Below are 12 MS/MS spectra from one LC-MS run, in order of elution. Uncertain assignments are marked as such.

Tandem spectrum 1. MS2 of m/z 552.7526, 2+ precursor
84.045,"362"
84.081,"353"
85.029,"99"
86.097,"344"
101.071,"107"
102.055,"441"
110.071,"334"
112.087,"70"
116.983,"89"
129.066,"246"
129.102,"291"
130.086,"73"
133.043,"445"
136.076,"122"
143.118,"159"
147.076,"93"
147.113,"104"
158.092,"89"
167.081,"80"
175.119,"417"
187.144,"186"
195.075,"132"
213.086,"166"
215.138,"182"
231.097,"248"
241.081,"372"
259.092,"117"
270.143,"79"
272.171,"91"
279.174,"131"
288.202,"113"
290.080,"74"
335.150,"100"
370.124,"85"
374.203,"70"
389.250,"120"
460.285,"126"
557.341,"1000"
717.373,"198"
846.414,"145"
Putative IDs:
#1 EEEC[Carbamidomethyl]PATLR (confidence 99%)
Elemental formula: C44H73N13O18S
Species: Homo sapiens
Neutral mass: 1103.491 Da
What each peak is: imm E-H2O at 84.045, imm L/I at 86.097, a1 at 102.055, imm R-NH3 at 112.087, imm C(cam) at 133.043, y1-NH3 at 158.092, y1 at 175.119, internal TL-CO at 187.144, internal TL at 215.138, a2 at 231.097, b2-H2O at 241.081, b2 at 259.092, internal PAT at 270.143, y5++ at 279.174, y2 at 288.202, internal EC[Carbamidomethyl] at 290.080, b3-H2O at 370.124, y3 at 389.250, y4 at 460.285, y5 at 557.341, y6 at 717.373, y7 at 846.414

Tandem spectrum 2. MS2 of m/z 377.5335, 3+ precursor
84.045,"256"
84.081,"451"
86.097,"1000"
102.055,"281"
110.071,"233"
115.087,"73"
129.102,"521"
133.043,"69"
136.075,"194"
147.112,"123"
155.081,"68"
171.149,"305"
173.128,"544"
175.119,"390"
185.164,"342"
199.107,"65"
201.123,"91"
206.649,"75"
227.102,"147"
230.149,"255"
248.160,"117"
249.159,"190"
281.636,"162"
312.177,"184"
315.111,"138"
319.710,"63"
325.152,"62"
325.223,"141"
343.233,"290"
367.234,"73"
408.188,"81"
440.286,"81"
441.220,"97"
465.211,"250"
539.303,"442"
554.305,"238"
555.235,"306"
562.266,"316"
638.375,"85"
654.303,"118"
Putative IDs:
#1 TKIPEPGC[Carbamidomethyl]TK (confidence 99%)
Elemental formula: C48H83N13O16S
Species: Homo sapiens
Neutral mass: 1129.579 Da
What each peak is: imm E-H2O at 84.045, imm K-NH3 at 84.081, imm L/I at 86.097, imm E at 102.055, y1-H2O at 129.102, imm C(cam) at 133.043, y1 at 147.112, b2 at 230.149, y2 at 248.160, y5++ at 281.636, internal PGC[Carbamidomethyl] at 315.111, b3-H2O at 325.223, b3 at 343.233, y3 at 408.188, b4 at 440.286, y4 at 465.211, y5 at 562.266

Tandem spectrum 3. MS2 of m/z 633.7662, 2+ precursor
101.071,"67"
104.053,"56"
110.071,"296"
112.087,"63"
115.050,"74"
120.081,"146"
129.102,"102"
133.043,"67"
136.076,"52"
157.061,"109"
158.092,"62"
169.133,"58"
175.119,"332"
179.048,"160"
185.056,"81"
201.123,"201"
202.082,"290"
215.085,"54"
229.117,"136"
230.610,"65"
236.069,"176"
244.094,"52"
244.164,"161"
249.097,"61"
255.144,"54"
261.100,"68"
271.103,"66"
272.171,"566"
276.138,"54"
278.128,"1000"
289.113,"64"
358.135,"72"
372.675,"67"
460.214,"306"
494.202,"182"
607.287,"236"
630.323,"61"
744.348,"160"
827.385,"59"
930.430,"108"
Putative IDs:
#1 SNSSM[Oxidation]HITDCR (confidence 99%)
Elemental formula: C47H79N17O20S2
Species: Homo sapiens
Neutral mass: 1265.518 Da
What each peak is: imm M at 104.053, imm H at 110.071, imm R-NH3 at 112.087, y1-NH3 at 158.092, y1 at 175.119, b2-NH3 at 185.056, b2 at 202.082, y2-NH3 at 261.100, b3-H2O at 271.103, y2 at 278.128, b3 at 289.113, b4-H2O at 358.135, y6++ at 372.675, y4 at 494.202, y5 at 607.287, y6 at 744.348, y7-CH4SO at 827.385

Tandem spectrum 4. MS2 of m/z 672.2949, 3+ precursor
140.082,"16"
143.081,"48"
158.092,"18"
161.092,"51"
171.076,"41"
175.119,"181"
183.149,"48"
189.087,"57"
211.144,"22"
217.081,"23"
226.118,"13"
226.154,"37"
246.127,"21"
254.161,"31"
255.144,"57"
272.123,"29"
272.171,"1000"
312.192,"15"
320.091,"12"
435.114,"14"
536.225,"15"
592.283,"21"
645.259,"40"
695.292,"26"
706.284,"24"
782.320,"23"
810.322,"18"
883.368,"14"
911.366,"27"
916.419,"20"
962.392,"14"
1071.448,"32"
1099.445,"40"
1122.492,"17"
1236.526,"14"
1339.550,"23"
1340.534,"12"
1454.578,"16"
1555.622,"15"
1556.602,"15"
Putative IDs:
#1 STTDCGGPKDHPLTCDDPR (confidence 90%)
Elemental formula: C80H127N25O32S2
Neutral mass: 2013.863 Da
What each peak is: y1-NH3 at 158.092, a2 at 161.092, b2-H2O at 171.076, y1 at 175.119, internal PL-CO at 183.149, b2 at 189.087, internal PL at 211.144, internal TD at 217.081, internal PK at 226.154, y2-H2O at 254.161, y2-NH3 at 255.144, b3-H2O at 272.123, y2 at 272.171, internal PLT at 312.192, internal TDC at 320.091, internal TCDD at 435.114, internal PLTCDD at 645.259, y6 at 706.284, y8 at 916.419, b10 at 962.392, a11 at 1071.448, b11 at 1099.445

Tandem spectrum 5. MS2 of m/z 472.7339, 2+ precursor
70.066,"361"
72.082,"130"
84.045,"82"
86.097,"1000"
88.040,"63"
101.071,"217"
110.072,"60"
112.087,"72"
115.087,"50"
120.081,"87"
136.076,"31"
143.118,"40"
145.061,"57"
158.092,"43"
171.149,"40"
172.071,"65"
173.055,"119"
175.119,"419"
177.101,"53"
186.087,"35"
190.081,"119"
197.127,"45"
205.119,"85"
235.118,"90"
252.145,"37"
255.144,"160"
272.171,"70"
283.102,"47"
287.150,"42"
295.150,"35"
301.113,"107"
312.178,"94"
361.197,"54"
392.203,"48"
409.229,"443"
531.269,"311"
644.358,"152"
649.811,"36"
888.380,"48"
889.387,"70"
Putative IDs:
#1 DGQIGCVPR (confidence 98%)
Elemental formula: C38H65N13O13S
Species: Homo sapiens
Neutral mass: 943.453 Da
What each peak is: imm P at 70.066, imm V at 72.082, imm Q-NH3 at 84.045, imm L/I at 86.097, a1 at 88.040, imm Q at 101.071, imm R-NH3 at 112.087, a2 at 145.061, y1-NH3 at 158.092, b2 at 173.055, y1 at 175.119, internal GQ at 186.087, internal VP at 197.127, y2-NH3 at 255.144, y2 at 272.171, b3-H2O at 283.102, b3 at 301.113, y5 at 531.269, y6 at 644.358

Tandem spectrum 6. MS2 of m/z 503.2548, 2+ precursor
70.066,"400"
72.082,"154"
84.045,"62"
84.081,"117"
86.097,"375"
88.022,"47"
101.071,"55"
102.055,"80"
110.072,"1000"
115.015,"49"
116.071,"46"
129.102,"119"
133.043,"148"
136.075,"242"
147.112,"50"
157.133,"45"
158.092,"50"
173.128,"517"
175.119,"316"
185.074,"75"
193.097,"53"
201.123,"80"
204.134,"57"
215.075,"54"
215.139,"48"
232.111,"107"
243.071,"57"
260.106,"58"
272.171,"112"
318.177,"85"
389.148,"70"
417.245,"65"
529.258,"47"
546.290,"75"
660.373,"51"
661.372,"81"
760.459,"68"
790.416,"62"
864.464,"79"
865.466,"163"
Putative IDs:
#1 SIC[Carbamidomethyl]VEVNGK (confidence 90%)
Elemental formula: C41H72N12O15S
Species: Homo sapiens
Neutral mass: 1004.495 Da
What each peak is: imm V at 72.082, imm E-H2O at 84.045, imm K-NH3 at 84.081, imm L/I at 86.097, imm E at 102.055, y1-H2O at 129.102, imm C(cam) at 133.043, y1 at 147.112, a2 at 173.128, b2 at 201.123, y2 at 204.134, y3 at 318.177, internal C[Carbamidomethyl]VE at 389.148, y4 at 417.245, y5-NH3 at 529.258, y5 at 546.290

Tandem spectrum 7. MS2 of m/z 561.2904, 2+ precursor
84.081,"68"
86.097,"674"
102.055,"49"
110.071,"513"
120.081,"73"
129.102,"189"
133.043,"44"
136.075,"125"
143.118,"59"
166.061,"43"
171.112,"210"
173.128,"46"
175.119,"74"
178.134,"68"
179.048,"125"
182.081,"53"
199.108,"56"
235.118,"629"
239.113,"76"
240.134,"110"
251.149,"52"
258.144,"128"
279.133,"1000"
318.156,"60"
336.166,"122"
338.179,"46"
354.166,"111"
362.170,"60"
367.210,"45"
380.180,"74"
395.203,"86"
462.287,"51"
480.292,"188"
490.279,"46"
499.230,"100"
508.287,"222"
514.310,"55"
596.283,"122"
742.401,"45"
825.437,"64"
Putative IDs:
#1 LGSLHPHTPY (confidence 99%)
Elemental formula: C52H76N14O14
Species: Homo sapiens
Neutral mass: 1120.566 Da
What each peak is: imm L/I at 86.097, imm H at 110.071, imm Y at 136.075, a2 at 143.118, b2 at 171.112, y1 at 182.081, internal TP at 199.108, internal HP at 235.118, internal HT at 239.113, b3-H2O at 240.134, internal LH at 251.149, b3 at 258.144, y2 at 279.133, internal PHT-H2O at 318.156, internal PHT at 336.166, internal SLH at 338.179, y3-H2O at 362.170, y3 at 380.180, internal GSLH at 395.203, a5 at 480.292, b5-H2O at 490.279, y4-H2O at 499.230, b5 at 508.287, y5-H2O at 596.283, b7 at 742.401, b8-H2O at 825.437

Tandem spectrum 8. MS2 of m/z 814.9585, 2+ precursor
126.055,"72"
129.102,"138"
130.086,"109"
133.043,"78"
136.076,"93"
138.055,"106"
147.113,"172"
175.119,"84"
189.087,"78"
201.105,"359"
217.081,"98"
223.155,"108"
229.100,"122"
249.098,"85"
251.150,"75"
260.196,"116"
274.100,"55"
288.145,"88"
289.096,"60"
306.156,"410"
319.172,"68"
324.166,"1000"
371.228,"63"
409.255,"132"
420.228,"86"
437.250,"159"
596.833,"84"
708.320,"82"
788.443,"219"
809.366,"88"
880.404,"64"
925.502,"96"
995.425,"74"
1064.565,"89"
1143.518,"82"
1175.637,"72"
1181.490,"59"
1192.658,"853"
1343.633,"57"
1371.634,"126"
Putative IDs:
#1 VSHIPAVHPGSFRPK (confidence 90%)
Elemental formula: C75H117N23O18
Species: Homo sapiens
Neutral mass: 1627.902 Da
What each peak is: y1-H2O at 129.102, y1-NH3 at 130.086, y1 at 147.113, internal HI-CO at 223.155, internal HI at 251.150, b3-H2O at 306.156, b3 at 324.166, a4 at 409.255, b4 at 437.250, y11++ at 596.833, y7 at 788.443, y8 at 925.502, b11-H2O at 1064.565, y11-NH3 at 1175.637, y11 at 1192.658

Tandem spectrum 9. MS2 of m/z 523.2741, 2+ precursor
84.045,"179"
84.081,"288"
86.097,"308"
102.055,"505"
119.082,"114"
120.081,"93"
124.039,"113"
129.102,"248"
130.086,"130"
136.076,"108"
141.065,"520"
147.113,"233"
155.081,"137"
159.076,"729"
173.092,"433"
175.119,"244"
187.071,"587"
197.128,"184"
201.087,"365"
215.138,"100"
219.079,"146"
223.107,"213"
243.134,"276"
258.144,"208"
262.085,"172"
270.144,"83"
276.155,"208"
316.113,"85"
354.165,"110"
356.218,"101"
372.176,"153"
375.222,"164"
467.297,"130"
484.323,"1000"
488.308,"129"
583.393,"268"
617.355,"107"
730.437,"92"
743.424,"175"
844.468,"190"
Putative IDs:
#1 GEELELVEK (confidence 99%)
Elemental formula: C45H76N10O18
Species: Homo sapiens
Neutral mass: 1044.534 Da
What each peak is: imm E-H2O at 84.045, imm K-NH3 at 84.081, imm L/I at 86.097, imm E at 102.055, y1-H2O at 129.102, y1-NH3 at 130.086, y1 at 147.113, a2 at 159.076, b2 at 187.071, y2-H2O at 258.144, y2 at 276.155, b3 at 316.113, internal EEL-H2O at 354.165, internal LEL at 356.218, internal EEL at 372.176, y3 at 375.222, y4 at 488.308, y5 at 617.355, y6 at 730.437

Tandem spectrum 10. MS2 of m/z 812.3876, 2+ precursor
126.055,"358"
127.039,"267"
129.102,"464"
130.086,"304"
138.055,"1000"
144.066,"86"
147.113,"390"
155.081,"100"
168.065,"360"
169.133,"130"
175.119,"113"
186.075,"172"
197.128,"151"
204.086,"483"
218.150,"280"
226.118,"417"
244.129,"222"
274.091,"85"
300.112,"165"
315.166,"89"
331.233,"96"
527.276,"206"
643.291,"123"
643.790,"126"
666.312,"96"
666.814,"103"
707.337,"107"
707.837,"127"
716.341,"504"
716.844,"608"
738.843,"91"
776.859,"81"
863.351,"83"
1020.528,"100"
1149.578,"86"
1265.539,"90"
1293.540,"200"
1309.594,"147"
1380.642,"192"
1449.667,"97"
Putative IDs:
#1 SVAC[Carbamidomethyl]EC[Carbamidomethyl]RPGFELAK (confidence 75%)
#2 something else (confidence 25%)
Neutral mass: 1622.761 Da
What each peak is: y1-H2O at 129.102, y1-NH3 at 130.086, y1 at 147.113, y2 at 218.150, y3 at 331.233, b7 at 863.351, a11 at 1265.539, b11 at 1293.540

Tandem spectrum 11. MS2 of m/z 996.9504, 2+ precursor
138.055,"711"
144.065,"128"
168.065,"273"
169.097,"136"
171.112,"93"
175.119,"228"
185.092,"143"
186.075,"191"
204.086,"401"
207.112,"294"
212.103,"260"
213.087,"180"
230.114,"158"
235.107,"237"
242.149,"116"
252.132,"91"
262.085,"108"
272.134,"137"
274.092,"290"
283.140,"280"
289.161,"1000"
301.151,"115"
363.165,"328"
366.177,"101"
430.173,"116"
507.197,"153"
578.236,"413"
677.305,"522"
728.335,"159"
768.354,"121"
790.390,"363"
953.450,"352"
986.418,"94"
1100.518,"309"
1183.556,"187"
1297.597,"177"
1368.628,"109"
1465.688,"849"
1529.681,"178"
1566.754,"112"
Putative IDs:
#1 YAQTPANM[Oxidation]FYIVACDNR (confidence 90%)
#2 YAQTP[Oxidation]ANMFYIVACDNR (confidence 5%)
The fragments leave the site open.
Elemental formula: C87H129N23O27S2
Species: Homo sapiens
Neutral mass: 1991.886 Da
What each peak is (top candidate): internal PA at 169.097, internal VA at 171.112, y1 at 175.119, a2 at 207.112, internal QT-H2O at 212.103, internal QT at 230.114, b2 at 235.107, internal NM[Oxidation] at 262.085, y2-NH3 at 272.134, internal PAN at 283.140, y2 at 289.161, internal AQT at 301.151, b3 at 363.165, internal PANM[Oxidation] at 430.173, y4 at 507.197, y5 at 578.236, y6 at 677.305, b7-H2O at 728.335, y7 at 790.390, y8 at 953.450, y9 at 1100.518, y10-CH4SO at 1183.556, y11-CH4SO at 1297.597, y12-CH4SO at 1368.628, y13-CH4SO at 1465.688, y13 at 1529.681

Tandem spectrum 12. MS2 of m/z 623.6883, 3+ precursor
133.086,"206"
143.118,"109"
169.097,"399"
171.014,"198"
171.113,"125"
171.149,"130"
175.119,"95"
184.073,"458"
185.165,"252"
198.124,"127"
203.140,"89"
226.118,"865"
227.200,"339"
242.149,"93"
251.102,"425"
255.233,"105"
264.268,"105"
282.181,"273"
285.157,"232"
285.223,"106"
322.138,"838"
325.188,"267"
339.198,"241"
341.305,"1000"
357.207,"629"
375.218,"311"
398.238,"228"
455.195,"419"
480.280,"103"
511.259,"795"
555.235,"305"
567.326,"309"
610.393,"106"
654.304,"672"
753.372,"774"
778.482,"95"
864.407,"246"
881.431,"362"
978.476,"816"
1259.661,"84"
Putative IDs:
#1 VLQGVLPALPQVVCNYR (confidence 99%)
Elemental formula: C85H141N23O22S
Neutral mass: 1868.043 Da
What each peak is: y1 at 175.119, a2 at 185.165, internal LPA at 282.181, internal QGV at 285.157, internal PQV at 325.188, b4 at 398.238, b5-NH3 at 480.280, y4 at 555.235, b6 at 610.393, y5 at 654.304, y6 at 753.372, b8 at 778.482, y7-NH3 at 864.407, y7 at 881.431, y8 at 978.476, y11 at 1259.661

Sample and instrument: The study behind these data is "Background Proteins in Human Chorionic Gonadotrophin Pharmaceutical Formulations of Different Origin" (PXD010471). Taxonomy: Homo sapiens. The study surveys proteins other than human chorionic gonadotrophin in commercial hCG pharmaceutical formulations. Several batches of urine-derived products and one recombinant product were digested and analysed by shotgun proteomics to identify contaminating urinary proteins. Enzyme used for proteolysis: trypsin. Precursors were fragmented using HCD; instrument: Q Exactive.